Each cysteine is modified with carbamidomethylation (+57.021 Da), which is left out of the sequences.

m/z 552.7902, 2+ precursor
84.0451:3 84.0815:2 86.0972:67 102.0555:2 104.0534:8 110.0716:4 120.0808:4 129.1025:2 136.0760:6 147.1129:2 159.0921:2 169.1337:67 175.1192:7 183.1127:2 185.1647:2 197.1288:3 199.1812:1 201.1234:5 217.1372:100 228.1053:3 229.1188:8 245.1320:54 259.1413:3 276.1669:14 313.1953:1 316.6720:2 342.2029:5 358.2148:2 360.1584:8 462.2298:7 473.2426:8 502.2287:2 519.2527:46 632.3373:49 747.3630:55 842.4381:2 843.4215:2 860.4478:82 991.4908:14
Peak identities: 175.1192 is y1, 276.1669 is y2, 462.2298 is y4, 519.2527 is y5, 632.3373 is y6, 316.6720 is y6^2, 747.3630 is y7, 860.4478 is y8, 991.4908 is y9, 245.1320 is b2, 358.2148 is b3, 473.2426 is b4, 259.1413 is y2-NH3, 502.2287 is y5-NH3, 842.4381 is y8-H2O, 843.4215 is y8-NH3, 217.1372 is a2, 201.1234 is internal LD-CO, 229.1188 is internal LD, 342.2029 is internal LDL, 360.1584 is internal MLD, 84.0451 is immonium E-H2O, 86.0972 is immonium L/I, 102.0555 is immonium E, 104.0534 is immonium M
Best candidate: LMLDLGGETR
Certainty: confident, 99%
Modifications: none | Elemental formula: C46H81N13O16S | Monoisotopic mass: 1103.5645 Da | Intensity explained: 85% | Source protein: Methionine--tRNA ligase (metG, Q7N6J6) | Species: Photorhabdus laumondii | Precursor neutral mass: 1103.566 Da | Order not fixed by the main ion series: G7-E8

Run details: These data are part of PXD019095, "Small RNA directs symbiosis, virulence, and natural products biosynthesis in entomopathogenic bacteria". The sample derives from Photorhabdus laumondii. enzyme=trypsin. Instrument used: Q Exactive.